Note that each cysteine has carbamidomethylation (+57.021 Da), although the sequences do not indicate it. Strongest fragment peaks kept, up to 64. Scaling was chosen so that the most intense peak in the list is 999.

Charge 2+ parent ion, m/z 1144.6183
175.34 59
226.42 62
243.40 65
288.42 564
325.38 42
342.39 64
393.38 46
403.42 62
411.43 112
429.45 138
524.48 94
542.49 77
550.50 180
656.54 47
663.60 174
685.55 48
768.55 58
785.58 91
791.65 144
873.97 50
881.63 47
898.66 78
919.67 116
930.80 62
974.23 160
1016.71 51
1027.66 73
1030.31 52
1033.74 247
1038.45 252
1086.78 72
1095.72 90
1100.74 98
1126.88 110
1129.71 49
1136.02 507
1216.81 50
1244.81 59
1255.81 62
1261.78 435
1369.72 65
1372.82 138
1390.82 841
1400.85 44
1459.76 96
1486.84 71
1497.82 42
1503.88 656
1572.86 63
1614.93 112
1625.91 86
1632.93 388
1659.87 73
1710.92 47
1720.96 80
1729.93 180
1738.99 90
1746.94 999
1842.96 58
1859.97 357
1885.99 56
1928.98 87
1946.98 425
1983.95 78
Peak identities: 175.34 y1 +R; 288.42 y2 +L; 403.42 y3 +D; 550.50 y4 +F; 663.60 y5 +I; 791.65 y6 +K; 919.67 y7 +Q; 1033.74 y8 +N; 1261.78 y10 +DL; 1390.82 y11 +E; 1503.88 y12 +I; 1632.93 y13 +E; 1746.94 y14 +N; 873.97 y14++; 1859.97 y15 +I; 930.80 y15++; 1946.98 y16 +S; 974.23 y16++; 1038.45 y17++ +K; 342.39 b3 +VNK; 429.45 b4 +S; 542.49 b5 +I; 656.54 b6 +N; 785.58 b7 +E; 898.66 b8 +I; 1027.66 b9 +E; 1255.81 b11 +DL; 1369.72 b12 +N; 685.55 b12++; 1497.82 b13 +Q; 1625.91 b14 +K; 1738.99 b15 +I; 1885.99 b16 +F; 1016.71 y8-NH3; 1129.71 y9-NH3; 1244.81 y10-NH3; 1372.82 y11-H2O; 1486.84 y12-NH3; 1614.93 y13-H2O; 1729.93 y14-NH3; 1842.96 y15-NH3; 1928.98 y16-H2O; 325.38 b3-NH3; 411.43 b4-H2O; 524.48 b5-H2O; 768.55 b7-NH3; 881.63 b8-NH3; 1720.96 b15-H2O; 1983.95 b17-NH3; 1710.92 a15; 1136.02 precursor-H2O++
Sequence: VNKSINEIEDLNQKIFDLR
Confidence: firm, 99%
Elemental formula: C100H166N28O33 | Intensity explained: 91% | Measured neutral mass: 2287.222 Da

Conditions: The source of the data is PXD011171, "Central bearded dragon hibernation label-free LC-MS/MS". Species sampled: Pogona vitticeps. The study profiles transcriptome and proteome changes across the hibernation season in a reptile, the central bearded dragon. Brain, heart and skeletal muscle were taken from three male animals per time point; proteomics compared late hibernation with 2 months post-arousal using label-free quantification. Proteins were proteolysed with trypsin. The mass spectrometer was Orbitrap Fusion Lumos. Fragment tolerance: 0.5 m/z.